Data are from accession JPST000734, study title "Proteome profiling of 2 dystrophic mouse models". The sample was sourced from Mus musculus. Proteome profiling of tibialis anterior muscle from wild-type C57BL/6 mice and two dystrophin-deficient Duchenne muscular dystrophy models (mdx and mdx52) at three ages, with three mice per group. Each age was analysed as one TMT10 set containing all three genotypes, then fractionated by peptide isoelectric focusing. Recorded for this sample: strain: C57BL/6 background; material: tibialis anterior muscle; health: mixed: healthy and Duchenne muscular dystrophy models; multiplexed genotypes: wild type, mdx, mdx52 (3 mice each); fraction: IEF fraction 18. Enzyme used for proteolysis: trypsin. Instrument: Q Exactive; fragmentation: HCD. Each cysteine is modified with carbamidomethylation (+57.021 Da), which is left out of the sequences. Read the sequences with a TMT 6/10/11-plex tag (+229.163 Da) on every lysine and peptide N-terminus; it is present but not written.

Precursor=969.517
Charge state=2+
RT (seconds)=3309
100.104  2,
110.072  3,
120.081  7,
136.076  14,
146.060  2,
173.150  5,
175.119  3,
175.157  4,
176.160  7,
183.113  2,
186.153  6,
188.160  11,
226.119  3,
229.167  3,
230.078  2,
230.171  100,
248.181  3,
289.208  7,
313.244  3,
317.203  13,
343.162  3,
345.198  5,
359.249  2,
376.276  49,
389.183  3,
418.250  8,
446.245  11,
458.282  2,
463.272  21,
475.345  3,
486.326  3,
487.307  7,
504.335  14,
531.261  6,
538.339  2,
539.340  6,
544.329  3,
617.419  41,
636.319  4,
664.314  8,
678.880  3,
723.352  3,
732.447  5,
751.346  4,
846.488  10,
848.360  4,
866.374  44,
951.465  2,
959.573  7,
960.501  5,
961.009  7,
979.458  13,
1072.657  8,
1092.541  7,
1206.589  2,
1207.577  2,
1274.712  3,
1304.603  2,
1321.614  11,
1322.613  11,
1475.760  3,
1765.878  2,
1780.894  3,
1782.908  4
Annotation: 376.28 (y1 +K), 504.34 (y2 +Q), 617.42 (y3 +L), 732.45 (y4 +D), 846.49 (y5 +N), 959.57 (y6 +L), 1072.66 (y7 +L), 1274.71 (y9 +SD), 317.20 (b1 +S), 446.25 (b2 +E), 664.31 (b3 +W[Dioxidation]), 751.35 (b4 +S), 866.37 (b5 +D), 979.46 (b6 +L), 1092.54 (b7 +L), 1206.59 (b8 +N), 1321.61 (b9 +D), 359.25 (y1-17), 486.33 (y2-18), 487.31 (y2-17), 1475.76 (y10-17), 848.36 (b5-18), 289.21 (a1), 418.25 (a2), 636.32 (a3), 723.35 (a4), 951.47 (a6), 961.01 (precursor-17^2), 230.08 (internal-ND), 343.16 (internal-LND), 230.17 (whole tag), 1322.61 (b9 isotope)
Matches:
* SEW[Dioxidation]SDLLNDLQK (90%)
Elemental formula: C79[13C]8H138N18[15N]2O29
Calculated monoisotopic mass: 1937.0148 Da